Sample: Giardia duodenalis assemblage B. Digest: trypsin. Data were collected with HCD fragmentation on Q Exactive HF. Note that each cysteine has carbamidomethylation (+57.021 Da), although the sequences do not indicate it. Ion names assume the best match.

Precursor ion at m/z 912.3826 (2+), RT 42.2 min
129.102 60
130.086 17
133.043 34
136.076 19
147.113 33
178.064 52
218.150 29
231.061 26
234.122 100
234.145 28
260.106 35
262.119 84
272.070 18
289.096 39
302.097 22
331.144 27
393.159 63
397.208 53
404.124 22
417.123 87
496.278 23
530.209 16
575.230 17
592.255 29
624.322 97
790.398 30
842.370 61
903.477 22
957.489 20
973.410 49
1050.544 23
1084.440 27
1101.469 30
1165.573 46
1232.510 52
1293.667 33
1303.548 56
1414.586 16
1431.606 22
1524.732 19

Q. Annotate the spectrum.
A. 147.113: y1; 234.145: y2; 397.208: y3; 496.278: y4; 842.370: y7; 973.410: y8; 1101.469: y9; 1232.510: y10; 1303.548: y11; 1431.606: y12; 262.119: b2; 393.159: b3; 592.255: b5; 129.102: y1-18; 130.086: y1-17; 1084.440: y9-17; 1414.586: y12-17; 575.230: b5-17; 234.122: a2; 260.106: internal-MQ; 331.144: internal-MQA; 133.043: Imm-C(cam); 136.076: Imm-Y

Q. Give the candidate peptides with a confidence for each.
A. NFMQAMQMGCEVYSK
Estimated confidence: firm, 99%
Other contenders: none